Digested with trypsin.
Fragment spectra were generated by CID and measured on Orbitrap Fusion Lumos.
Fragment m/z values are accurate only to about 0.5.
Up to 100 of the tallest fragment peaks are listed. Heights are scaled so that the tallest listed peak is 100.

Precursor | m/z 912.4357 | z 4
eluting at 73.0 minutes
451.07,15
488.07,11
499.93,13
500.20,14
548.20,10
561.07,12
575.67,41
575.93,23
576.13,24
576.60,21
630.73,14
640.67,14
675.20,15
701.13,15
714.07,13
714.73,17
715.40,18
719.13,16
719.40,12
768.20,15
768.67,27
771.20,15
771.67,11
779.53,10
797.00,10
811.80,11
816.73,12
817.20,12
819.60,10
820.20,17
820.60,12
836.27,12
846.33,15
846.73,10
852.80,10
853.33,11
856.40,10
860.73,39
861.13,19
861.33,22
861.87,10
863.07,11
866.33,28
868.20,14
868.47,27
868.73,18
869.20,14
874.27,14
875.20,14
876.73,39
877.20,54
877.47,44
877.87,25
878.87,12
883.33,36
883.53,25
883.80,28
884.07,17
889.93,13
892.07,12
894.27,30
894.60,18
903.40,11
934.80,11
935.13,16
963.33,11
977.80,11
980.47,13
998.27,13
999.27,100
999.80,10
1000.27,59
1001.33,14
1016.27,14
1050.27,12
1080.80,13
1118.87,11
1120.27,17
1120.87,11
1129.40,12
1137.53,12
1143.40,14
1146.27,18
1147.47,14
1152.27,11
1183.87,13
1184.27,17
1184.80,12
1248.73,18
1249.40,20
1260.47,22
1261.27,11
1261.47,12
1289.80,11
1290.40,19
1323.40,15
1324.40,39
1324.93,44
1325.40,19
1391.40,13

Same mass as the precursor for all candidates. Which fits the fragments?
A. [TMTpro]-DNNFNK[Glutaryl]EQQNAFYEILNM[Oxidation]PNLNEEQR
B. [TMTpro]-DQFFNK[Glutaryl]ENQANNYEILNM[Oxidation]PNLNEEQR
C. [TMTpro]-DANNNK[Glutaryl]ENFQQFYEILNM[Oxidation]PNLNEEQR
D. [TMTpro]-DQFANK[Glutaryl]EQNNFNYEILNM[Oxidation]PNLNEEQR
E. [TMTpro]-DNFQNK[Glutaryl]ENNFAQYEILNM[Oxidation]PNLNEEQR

Result: A, [TMTpro]-DNNFNK[Glutaryl]EQQNAFYEILNM[Oxidation]PNLNEEQR.

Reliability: 0.90
Peak annotations: 561.07 -> y4; 675.20 -> y5; 889.93 -> y14 2+; 935.13 -> b12 2+; 999.27 -> y16 2+ or y8; 1120.27 -> y18 2+; 1137.53 -> b15 2+; 1184.27 -> y19 2+; 1248.73 -> y20 2+; 1260.47 -> y10; 1261.27 -> y10 isotope; 1324.93 -> b18 2+